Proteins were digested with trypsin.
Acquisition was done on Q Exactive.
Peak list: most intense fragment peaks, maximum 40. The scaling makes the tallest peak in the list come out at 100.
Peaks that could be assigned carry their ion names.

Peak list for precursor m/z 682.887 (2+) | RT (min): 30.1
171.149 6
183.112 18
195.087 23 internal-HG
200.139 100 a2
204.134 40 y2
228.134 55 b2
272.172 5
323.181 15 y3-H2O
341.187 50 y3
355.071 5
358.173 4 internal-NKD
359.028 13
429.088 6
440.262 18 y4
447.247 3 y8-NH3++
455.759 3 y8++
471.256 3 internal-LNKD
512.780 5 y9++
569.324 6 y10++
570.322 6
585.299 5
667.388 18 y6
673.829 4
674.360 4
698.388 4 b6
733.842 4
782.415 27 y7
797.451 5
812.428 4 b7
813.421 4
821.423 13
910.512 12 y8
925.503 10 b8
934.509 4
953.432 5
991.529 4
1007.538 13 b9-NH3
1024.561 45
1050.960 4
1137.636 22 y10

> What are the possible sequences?
NLLNKDNIVHGK
How sure: high, 99%
Alternatives: none found

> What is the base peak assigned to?
m/z 200.139 corresponds to a2, i.e. the first 2 residues (NL), charge 1+, minus CO.

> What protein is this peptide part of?
Complement factor H (LOC106595673, A0ABM3CBC1), residues 768 to 779; number of other genes with the same peptide: 1.

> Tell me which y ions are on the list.
y2, y3, y4, y6, y7, y8, y9 and y10.